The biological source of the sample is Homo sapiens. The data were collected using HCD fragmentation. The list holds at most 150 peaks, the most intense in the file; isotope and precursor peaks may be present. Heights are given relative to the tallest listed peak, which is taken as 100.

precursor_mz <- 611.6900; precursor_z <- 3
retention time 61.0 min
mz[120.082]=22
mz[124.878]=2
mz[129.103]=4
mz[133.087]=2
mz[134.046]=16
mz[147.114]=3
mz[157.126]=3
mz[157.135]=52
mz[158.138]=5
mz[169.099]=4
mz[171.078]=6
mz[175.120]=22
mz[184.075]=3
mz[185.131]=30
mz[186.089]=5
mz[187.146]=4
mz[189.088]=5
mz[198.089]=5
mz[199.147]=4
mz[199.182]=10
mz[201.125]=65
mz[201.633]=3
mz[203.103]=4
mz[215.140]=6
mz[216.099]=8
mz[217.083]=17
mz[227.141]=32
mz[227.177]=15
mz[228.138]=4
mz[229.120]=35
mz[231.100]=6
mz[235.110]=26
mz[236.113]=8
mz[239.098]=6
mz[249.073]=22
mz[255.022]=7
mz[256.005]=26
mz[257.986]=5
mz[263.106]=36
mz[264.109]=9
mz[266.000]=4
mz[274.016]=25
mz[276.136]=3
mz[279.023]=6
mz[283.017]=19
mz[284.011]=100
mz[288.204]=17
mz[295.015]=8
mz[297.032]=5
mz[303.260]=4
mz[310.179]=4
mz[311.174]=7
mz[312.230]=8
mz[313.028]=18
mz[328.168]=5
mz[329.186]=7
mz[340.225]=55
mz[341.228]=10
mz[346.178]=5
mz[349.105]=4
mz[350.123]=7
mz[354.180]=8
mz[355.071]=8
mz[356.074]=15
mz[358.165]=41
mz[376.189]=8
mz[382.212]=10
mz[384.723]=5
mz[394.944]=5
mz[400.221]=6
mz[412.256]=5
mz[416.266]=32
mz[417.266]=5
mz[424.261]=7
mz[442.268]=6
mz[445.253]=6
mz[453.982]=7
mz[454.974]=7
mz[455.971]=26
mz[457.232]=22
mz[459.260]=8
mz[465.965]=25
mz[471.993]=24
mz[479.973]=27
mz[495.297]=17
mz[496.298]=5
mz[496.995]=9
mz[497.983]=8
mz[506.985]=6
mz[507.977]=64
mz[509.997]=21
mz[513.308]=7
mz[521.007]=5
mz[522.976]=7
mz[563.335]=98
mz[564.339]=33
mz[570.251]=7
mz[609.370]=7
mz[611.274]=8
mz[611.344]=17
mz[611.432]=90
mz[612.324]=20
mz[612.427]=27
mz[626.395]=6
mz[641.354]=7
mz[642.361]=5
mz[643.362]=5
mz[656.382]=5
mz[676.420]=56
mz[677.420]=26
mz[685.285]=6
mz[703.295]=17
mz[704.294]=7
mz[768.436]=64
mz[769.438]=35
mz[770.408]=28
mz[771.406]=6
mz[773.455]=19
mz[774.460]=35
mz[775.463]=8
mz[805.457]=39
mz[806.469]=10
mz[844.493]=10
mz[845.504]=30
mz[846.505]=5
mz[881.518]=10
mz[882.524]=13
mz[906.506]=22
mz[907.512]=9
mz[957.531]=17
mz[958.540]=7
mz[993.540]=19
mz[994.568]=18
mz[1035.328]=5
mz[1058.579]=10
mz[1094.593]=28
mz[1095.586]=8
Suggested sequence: ALNTILLTSTELFQLR
Reliability: confident, 99%
Modified residues: none
Molecular formula: C83H141N21O25
Theoretical neutral mass: 1832.0407 Da
Precursor error: +4.0 ppm
Bond coverage: 14 of 15
From protein: Protein VAC14 homolog (VAC14, Q08AM6)
Taxon: Homo sapiens
Interpreted peaks: 120.082 = F immonium | 157.135 = a2 | 158.138 = a2 iso1 | 175.120 = y1 | 185.131 = b2 | 288.204 = y2 | 311.174 = int LNT-H2O | 329.186 = int LNT | 382.212 = b4-H2O | 400.221 = b4 | 416.266 = y3 | 417.266 = y3 iso1 | 442.268 = int LNTI | 445.253 = y7-NH3²⁺ | 495.297 = b5-H2O | 496.298 = b5-H2O iso1 | 513.308 = b5 | 563.335 = y4 | 564.339 = y4 iso1 | 609.370 = b6-NH3 | 626.395 = b6 | 676.420 = y5 | 677.420 = y5 iso1 | 805.457 = y6 | 881.518 = y15²⁺ | 906.506 = y7 | 907.512 = y7 iso1 | 993.540 = y8 | 1094.593 = y9